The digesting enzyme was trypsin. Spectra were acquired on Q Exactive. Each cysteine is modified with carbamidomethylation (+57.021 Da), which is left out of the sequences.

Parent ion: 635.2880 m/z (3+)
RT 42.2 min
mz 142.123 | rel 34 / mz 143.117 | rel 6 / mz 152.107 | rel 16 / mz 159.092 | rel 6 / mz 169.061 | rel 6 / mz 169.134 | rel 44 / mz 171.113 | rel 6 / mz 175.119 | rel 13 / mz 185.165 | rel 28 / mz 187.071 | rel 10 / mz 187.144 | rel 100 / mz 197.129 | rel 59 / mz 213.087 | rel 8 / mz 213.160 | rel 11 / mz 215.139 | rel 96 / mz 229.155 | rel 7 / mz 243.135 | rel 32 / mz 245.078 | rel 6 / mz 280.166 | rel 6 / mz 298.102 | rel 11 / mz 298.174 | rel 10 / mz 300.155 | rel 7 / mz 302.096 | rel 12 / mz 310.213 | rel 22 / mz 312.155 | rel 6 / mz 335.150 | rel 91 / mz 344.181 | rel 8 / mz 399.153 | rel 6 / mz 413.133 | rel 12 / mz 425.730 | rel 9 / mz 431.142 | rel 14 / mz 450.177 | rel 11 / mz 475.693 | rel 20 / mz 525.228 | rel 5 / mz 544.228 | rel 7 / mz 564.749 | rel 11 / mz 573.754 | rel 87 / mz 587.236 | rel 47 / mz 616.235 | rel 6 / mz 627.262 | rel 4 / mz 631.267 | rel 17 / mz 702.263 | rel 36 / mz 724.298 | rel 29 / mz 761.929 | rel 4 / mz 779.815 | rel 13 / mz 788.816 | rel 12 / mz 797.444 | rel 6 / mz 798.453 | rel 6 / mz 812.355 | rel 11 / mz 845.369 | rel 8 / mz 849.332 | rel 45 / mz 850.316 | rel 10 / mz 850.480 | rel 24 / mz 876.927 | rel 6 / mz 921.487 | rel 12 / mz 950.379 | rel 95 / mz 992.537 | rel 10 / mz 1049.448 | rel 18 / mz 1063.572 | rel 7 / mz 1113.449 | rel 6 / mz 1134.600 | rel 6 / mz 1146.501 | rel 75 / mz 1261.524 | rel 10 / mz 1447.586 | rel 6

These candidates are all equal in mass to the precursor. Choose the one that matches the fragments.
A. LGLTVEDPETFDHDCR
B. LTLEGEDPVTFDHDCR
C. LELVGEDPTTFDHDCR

Selected: B, LTLEGEDPVTFDHDCR. The number of matched b and y ions is 9 for A, 19 for B and 9 for C.

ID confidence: near certain, 99%
Peaks accounted for: 187.144: a2; 215.139: b2; 950.379: y7; 335.150: y2; 573.754: y9(2+); 1146.501: y9; 197.129: b2-H2O; 587.236: y4; 849.332: y6; 702.263: y5; 243.135: LE internal; 724.298: y12(2+); 310.213: b3-H2O; 475.693: y7(2+); 1049.448: y8; 631.267: y10(2+); 431.142: EGED internal; 175.119: y1; 779.815: y13-H2O(2+); 788.816: y13(2+); 302.096: GED internal; 450.177: y3; 564.749: y9-H2O(2+); 187.071: EG internal; 298.174: PVT internal; 1261.524: y10; 213.087: DP internal; 845.369: y14(2+); 344.181: TLE internal; 300.155: LEG internal; 280.166: PVT-H2O internal; 312.155: DPV internal; 1447.586: y12; 245.078: ED internal; 399.153: GEDP internal; 169.061: EG-H2O internal; 525.228: y8(2+)